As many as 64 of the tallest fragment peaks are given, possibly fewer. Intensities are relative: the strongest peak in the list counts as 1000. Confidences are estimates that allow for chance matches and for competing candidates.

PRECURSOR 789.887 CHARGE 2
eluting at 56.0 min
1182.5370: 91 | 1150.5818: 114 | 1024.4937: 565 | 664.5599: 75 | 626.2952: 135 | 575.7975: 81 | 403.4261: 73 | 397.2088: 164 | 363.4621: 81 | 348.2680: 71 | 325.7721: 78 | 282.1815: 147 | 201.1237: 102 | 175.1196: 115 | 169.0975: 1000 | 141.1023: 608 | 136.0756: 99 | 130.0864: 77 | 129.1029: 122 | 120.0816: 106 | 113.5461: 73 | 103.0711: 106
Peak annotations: 626.2952 = y6 | 1024.4937 = y10 | 169.0975 = b2 +(+26)-AA | 282.1815 = b3 +L | 397.2088 = b4 +D | 129.1029 = y1-H2O | 130.0864 = y1-NH3 | 201.1237 = y2-NH3 | 141.1023 = a2 | 136.0756 = imm. Y
Best hit: (+26)-AALDGTPGMIGYGMAK
Confidence: 40%
Precursor neutral mass: 1577.759 Da

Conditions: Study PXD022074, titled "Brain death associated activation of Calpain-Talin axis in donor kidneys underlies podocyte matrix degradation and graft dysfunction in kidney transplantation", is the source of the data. Species: Homo sapiens. Sample conditions: run type: fraction series; material: kidney cortex biopsy, pooled; fraction: gel slice 19. Protease: trypsin. The measurements were made on Q Exactive HF.